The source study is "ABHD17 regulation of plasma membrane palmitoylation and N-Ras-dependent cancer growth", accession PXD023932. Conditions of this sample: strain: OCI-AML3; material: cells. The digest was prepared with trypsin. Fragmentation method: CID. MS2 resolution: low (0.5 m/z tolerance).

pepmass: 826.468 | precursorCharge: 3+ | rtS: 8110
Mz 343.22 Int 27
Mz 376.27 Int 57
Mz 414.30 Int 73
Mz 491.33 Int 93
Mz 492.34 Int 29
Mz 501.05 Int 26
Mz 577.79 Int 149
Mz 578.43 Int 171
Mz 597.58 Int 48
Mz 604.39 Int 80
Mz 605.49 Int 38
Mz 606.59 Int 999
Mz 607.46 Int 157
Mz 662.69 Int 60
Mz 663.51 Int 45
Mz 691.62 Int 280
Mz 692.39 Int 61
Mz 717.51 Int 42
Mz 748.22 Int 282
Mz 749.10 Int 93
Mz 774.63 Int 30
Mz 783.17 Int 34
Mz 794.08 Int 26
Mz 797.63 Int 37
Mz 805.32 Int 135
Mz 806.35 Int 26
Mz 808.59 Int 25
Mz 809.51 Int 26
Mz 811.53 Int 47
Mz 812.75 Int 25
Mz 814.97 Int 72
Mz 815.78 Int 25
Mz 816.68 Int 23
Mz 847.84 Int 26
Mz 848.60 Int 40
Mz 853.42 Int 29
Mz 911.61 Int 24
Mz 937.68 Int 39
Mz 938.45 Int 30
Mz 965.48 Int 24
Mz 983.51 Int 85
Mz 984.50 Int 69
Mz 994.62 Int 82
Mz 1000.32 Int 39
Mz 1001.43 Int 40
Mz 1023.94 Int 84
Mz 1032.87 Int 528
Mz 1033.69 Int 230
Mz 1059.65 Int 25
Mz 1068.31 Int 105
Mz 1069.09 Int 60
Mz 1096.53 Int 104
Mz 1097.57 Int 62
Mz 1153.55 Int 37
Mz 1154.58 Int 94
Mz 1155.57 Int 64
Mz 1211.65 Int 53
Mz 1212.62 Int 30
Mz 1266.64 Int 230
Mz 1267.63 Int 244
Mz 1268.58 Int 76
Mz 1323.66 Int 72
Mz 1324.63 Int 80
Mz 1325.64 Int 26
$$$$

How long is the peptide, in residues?
Residue count: 23.

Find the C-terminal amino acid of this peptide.
Lysine, written K.

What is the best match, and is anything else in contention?
TQIAPGSQTVLGIGPGPADLIDK(+229.16), 0.99

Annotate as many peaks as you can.
y(10)^2 = 606.59 | y(19)^2 = 1032.87 | y(13)^2 = 748.22 | y(12)^2 = 691.62 | b(13) = 1266.64 | y(9)^2 or b(12)^2 = 577.79 | y(20)^2 = 1068.31 | b(11) = 1096.53 | y(9) = 1154.58 | y(2) = 491.33 | b(10) or y(7)-NH3 = 983.51 | y(19)-H2O^2 or y(19)-NH3^2 = 1023.94 | y(3) = 604.39 | y(11) = 1324.63 | b(4) = 414.30 | b(14) = 1323.66 | y(9) iso1 = 1155.57 | b(11) iso1 = 1097.57 | y(1) = 376.27 | y(10) = 1211.65 | y(4) = 717.51 | b(20)^2 = 937.68 | y(3) iso1 = 605.49 | b(12) = 1153.55 | y(14)^2 = 797.63 | y(10) iso1 = 1212.62 | y(2) iso1 = 492.34 | b(3) = 343.22 | y(15)^2 = 847.84 | y(11) iso1 = 1325.64 | b(10)-H2O = 965.48

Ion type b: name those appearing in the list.
b3, b4, b11, b12, b13, b14 and b20.

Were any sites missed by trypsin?
No missed sites.

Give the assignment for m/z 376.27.
That's y(1) at m/z 376.27, in other words the last residue (K), charge 1+.

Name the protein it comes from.
Peptidyl-tRNA hydrolase 2, mitochondrial (PTRH2, Q9Y3E5), residues 149 to 171.